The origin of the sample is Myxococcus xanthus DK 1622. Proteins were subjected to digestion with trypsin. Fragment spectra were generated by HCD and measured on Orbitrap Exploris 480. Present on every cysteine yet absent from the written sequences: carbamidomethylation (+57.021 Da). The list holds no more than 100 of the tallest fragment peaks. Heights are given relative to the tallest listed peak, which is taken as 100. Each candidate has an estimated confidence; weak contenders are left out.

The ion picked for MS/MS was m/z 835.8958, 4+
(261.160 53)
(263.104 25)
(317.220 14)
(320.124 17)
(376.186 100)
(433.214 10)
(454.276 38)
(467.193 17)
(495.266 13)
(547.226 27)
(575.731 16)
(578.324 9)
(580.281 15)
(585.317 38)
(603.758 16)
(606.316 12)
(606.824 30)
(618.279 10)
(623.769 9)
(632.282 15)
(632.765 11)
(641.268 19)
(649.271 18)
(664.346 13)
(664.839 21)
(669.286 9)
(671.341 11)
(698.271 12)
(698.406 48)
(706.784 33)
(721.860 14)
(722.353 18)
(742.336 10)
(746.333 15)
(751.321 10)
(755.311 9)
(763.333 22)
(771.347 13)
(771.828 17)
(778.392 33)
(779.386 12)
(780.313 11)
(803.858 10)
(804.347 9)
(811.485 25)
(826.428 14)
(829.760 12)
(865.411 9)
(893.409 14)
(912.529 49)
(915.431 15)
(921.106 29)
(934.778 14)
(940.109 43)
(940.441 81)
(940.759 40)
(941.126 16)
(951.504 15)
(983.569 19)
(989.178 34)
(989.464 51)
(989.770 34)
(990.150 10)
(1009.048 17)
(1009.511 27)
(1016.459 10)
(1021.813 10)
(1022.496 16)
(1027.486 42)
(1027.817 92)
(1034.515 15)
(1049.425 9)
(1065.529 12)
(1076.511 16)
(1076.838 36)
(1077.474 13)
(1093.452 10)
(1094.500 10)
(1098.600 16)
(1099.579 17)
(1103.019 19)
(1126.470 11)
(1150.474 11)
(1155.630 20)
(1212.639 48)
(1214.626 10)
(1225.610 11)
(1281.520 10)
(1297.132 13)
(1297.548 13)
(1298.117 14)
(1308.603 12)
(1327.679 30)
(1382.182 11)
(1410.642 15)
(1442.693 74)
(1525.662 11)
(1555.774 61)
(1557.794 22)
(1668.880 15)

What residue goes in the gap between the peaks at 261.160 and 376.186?
The interval measures 115.026 and matches aspartate (D), residue mass 115.027.

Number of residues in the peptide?
32 residues.

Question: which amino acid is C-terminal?
Lysine, i.e. K.

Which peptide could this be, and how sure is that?
#1 IFDFGPAGSDHEGPNMILDDGGDATLLMHLGK | 99%

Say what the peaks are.
261.160 → b2+
263.104 → int FD
317.220 → y3+
320.124 → int DFG
376.186 → b3+
454.276 → y4+
467.193 → int FDFG
578.324 → y11++
580.281 → b5+
585.317 → y5+
606.824 → y12++
664.346 → y13++
698.406 → y6+
721.860 → y14++
771.347 → b15++
778.392 → y15++
811.485 → y7+
826.428 → y16-NH3++
893.409 → b17++
912.529 → y8+
921.106 → y27+++
940.109 → y28+++
940.441 → y28+++ isotope
983.569 → y9+
1027.486 → y30+++
1027.817 → y30+++ isotope
1034.515 → y20++
1076.511 → y31+++
1076.838 → y31+++ isotope
1098.600 → y10+
1155.630 → y11+
1212.639 → y12+
1327.679 → y13+
1442.693 → y14+
1555.774 → y15+
1668.880 → y16+

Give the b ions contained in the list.
b2, b3, b5, b15 and b17.

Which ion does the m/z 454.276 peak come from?
m/z: 454.276 | Ion: y4+ | Description: the last 4 residues (HLGK), charge 1+

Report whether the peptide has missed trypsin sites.
No missed sites.